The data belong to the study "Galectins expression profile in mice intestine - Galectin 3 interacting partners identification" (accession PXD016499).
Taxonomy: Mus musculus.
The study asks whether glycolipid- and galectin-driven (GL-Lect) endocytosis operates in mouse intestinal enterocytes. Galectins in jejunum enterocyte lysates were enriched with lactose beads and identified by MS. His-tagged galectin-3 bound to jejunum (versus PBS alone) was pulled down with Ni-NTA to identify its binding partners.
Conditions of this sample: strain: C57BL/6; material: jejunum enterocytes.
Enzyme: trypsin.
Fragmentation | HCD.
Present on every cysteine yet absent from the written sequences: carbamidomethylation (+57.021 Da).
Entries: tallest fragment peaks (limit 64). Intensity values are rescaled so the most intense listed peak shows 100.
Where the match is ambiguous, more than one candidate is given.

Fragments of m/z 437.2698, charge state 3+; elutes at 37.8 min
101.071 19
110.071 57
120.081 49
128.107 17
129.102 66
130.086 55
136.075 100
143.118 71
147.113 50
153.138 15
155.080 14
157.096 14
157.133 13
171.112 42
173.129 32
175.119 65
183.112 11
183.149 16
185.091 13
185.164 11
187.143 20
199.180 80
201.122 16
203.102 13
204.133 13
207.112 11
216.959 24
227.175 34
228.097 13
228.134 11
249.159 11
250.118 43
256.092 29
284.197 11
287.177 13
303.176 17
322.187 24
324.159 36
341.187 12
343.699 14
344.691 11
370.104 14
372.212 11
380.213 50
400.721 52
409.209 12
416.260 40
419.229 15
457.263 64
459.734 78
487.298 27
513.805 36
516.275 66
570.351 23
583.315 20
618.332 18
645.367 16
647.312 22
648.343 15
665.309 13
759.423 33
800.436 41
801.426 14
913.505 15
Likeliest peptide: AVILIGGPQKGTR (0.99)
Monoisotopic mass: 1308.7878 Da
Explained intensity: 25%
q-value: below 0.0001
From protein: Mannose-1-phosphate guanylyltransferase regulatory subunit alpha (Gmppa, Q922H4)
Location: 4-16
Precursor neutral mass: 1308.788 Da
Ions assigned:
mz,ion
175.119,y(1)
343.699,y(6)++
372.212,y(7)++
800.436,y(8)
400.721,y(8)++
457.263,y(9)++
513.805,y(10)++
570.351,y(11)++
171.112,b(2)
284.197,b(3)
143.118,a(2)
228.134,int(IGG)
101.071,imm Q